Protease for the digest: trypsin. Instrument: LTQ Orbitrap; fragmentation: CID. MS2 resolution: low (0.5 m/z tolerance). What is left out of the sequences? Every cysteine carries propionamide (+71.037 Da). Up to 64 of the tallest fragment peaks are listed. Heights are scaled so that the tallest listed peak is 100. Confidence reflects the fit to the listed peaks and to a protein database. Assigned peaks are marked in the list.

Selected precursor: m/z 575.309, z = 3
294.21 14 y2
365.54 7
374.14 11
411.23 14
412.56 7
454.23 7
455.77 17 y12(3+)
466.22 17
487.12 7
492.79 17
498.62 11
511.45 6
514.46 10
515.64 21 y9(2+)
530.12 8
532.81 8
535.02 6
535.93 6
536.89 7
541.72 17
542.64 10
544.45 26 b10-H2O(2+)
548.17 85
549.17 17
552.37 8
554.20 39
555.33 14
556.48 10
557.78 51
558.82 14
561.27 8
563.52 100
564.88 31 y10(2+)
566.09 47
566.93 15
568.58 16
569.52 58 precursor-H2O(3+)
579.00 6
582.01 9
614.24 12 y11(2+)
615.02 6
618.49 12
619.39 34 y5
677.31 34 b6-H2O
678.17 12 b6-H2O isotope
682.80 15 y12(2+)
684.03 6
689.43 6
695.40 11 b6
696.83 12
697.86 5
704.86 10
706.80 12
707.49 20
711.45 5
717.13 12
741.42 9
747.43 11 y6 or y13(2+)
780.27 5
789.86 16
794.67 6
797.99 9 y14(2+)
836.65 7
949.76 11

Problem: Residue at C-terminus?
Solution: The residue is lysine (K).

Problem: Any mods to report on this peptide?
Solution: Yes, list oxidation on M14.

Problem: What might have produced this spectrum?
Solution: ETEHVVPGKKPVEM[+15.9949]K (confidence 0.99)

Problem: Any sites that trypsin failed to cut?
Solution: Cleavage did not occur after K9; the total is 1.

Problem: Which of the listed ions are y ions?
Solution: y2, y5, y9, y10, y11, y12 and y14.

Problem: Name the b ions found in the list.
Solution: b6.

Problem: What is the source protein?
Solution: Propanediol dehydratase medium subunit PduD (pduD, A0A4P9C8G2), residues 205 to 219.